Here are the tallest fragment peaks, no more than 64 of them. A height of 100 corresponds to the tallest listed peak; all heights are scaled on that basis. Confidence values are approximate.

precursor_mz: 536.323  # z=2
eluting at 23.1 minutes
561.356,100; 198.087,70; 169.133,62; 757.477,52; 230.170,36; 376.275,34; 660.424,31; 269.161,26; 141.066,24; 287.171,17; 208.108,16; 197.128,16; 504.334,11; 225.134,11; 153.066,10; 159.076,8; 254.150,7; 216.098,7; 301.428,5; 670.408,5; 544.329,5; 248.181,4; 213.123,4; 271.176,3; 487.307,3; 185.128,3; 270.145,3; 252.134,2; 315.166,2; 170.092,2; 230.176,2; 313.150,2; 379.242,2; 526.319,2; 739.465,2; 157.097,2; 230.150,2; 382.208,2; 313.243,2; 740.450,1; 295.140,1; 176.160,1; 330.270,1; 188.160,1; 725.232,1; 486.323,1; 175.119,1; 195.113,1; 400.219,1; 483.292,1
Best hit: GTGVPVGQK[+229.1629]
Confidence: 99%
Elemental formula: C44[13C]4H83N12[15N]O14 | Monoisotopic mass: 1070.6287 Da | Matched intensity: 81% | Backbone bonds with an ion: 7 of 8 | Protein match: Neurotrimin (Ntm, Q99PJ0) | Protein positions: 230-238 | Species: Mus musculus | Order not fixed by the main ion series: G1-T2
Peak identities: 141.066 is b2-H2O | 157.097 is internal GV | 159.076 is b2 | 169.133 is internal VP-CO | 197.128 is internal VP | 198.087 is b3-H2O | 216.098 is b3 | 230.170 is intact tag | 254.150 is internal GVP | 287.171 is a4 | 315.166 is b4 | 376.275 is y1 | 379.242 is y5++ | 382.208 is internal PVGQ | 486.323 is y2-H2O | 487.307 is y2-NH3 | 504.334 is y2 | 544.329 is y3-NH3 | 561.356 is y3 | 660.424 is y4 | 740.450 is y5-NH3 | 757.477 is y5

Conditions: Source species: Mus musculus. The digest was prepared with trypsin. Acquired on Q Exactive HF with HCD.